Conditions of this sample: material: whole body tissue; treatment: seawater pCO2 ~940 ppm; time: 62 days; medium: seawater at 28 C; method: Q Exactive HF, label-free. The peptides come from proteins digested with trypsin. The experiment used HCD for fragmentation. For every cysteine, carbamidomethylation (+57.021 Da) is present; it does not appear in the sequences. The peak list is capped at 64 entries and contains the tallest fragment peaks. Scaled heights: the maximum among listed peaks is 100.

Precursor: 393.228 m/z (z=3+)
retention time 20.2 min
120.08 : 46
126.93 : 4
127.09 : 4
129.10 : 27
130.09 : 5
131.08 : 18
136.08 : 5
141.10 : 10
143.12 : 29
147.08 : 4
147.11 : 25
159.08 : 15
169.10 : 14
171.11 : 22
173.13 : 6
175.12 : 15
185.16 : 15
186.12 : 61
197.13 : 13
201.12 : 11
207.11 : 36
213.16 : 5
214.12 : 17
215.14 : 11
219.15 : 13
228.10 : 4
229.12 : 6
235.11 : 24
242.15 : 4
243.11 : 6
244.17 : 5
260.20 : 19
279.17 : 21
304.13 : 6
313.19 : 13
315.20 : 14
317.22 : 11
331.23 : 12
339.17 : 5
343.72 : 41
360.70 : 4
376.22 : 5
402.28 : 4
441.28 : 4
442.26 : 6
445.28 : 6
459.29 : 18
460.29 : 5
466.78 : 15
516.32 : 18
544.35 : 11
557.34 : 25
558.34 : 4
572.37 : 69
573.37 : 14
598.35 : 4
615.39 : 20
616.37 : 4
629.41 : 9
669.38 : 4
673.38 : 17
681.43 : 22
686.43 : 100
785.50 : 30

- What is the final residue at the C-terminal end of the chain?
  It is arginine (R).

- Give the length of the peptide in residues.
  A total of 11 residues.

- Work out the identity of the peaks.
  175.12 y1 +R, 402.28 y3 +VK, 516.32 y4 +N, 629.41 y5 +L, 315.20 y5²⁺, 686.43 y6 +G, 343.72 y6²⁺, 785.50 y7 +V, 466.78 y8²⁺ +F, 159.08 b2 +AS, 228.10 b3-H2O, 131.08 a2, 120.08 Imm-F

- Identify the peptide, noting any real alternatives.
  ASSFVGLNVKR
Conf.: very high

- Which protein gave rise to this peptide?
  Putative aldolase class 2 protein PA3430 (AWC38_SpisGene6754, A0A2B4SHD7), residues 142 to 152.

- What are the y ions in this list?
  y1, y3, y4, y5, y6, y7 and y8.